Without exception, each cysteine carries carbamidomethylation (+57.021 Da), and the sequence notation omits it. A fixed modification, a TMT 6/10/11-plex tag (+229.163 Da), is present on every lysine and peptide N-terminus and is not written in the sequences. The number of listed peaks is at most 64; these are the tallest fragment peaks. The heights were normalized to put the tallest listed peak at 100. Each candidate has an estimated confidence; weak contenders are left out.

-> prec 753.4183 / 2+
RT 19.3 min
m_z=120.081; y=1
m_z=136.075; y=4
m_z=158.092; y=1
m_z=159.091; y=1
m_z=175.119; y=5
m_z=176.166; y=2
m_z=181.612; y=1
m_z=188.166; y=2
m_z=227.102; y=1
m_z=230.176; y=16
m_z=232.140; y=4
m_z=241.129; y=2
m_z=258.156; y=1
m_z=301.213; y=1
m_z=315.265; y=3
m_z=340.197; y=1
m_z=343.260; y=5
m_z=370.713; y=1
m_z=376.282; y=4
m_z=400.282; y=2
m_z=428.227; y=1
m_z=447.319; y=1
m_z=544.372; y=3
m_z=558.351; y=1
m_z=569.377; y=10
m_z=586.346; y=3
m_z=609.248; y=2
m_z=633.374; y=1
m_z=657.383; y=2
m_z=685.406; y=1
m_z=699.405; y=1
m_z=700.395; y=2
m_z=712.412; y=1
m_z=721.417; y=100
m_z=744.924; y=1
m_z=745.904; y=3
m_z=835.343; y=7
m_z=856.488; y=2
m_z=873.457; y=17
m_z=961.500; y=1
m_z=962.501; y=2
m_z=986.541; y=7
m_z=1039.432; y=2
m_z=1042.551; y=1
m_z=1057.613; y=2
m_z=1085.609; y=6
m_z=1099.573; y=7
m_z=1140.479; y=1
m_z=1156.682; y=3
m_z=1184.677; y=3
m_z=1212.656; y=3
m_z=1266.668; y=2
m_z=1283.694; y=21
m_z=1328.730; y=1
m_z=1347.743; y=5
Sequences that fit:
#1 LGGEATDIVVM[Oxidation]R | 0.99
Elemental formula: C61[13C]4H113N16[15N]O21S
Precursor mass error: +6.5 ppm
Intensity explained: 61%
Bonds covered: 9 of 11
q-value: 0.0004
Termini: one end was not made by the enzyme
Matched peaks:
m_z=120.081; y=1; label=?
m_z=136.075; y=4; label=?
m_z=158.092; y=1; label=y1-NH3
m_z=159.091; y=1; label=?
m_z=175.119; y=5; label=y1
m_z=176.166; y=2; label=?
m_z=181.612; y=1; label=?
m_z=188.166; y=2; label=?
m_z=227.102; y=1; label=?
m_z=230.176; y=16; label=?
m_z=232.140; y=4; label=?
m_z=241.129; y=2; label=?
m_z=258.156; y=1; label=y2-CH4SO
m_z=301.213; y=1; label=?
m_z=315.265; y=3; label=a1
m_z=340.197; y=1; label=?
m_z=343.260; y=5; label=b1
m_z=370.713; y=1; label=?
m_z=376.282; y=4; label=?
m_z=400.282; y=2; label=b2
m_z=428.227; y=1; label=?
m_z=447.319; y=1; label=?
m_z=544.372; y=3; label=?
m_z=558.351; y=1; label=a4
m_z=569.377; y=10; label=y5-CH4SO
m_z=586.346; y=3; label=b4
m_z=609.248; y=2; label=?
m_z=633.374; y=1; label=y5
m_z=657.383; y=2; label=b5
m_z=685.406; y=1; label=?
m_z=699.405; y=1; label=?
m_z=700.395; y=2; label=?
m_z=712.412; y=1; label=?
m_z=721.417; y=100; label=p-CH4SO²⁺
m_z=744.924; y=1; label=?
m_z=745.904; y=3; label=?
m_z=835.343; y=7; label=?
m_z=856.488; y=2; label=y8-CH4SO
m_z=873.457; y=17; label=b7
m_z=961.500; y=1; label=?
m_z=962.501; y=2; label=?
m_z=986.541; y=7; label=b8
m_z=1039.432; y=2; label=?
m_z=1042.551; y=1; label=?
m_z=1057.613; y=2; label=a9
m_z=1085.609; y=6; label=b9
m_z=1099.573; y=7; label=?
m_z=1140.479; y=1; label=?
m_z=1156.682; y=3; label=a10
m_z=1184.677; y=3; label=b10
m_z=1212.656; y=3; label=?
m_z=1266.668; y=2; label=?
m_z=1283.694; y=21; label=?
m_z=1328.730; y=1; label=?
m_z=1347.743; y=5; label=?

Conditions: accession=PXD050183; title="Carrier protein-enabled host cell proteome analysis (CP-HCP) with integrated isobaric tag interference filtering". Sampled organism(s): Escherichia coli. Recorded for this sample: strain: DH5-alpha; material: cell lysate digest; medium: LB broth. For digestion, trypsin was used. These are HCD spectra acquired on Orbitrap Fusion.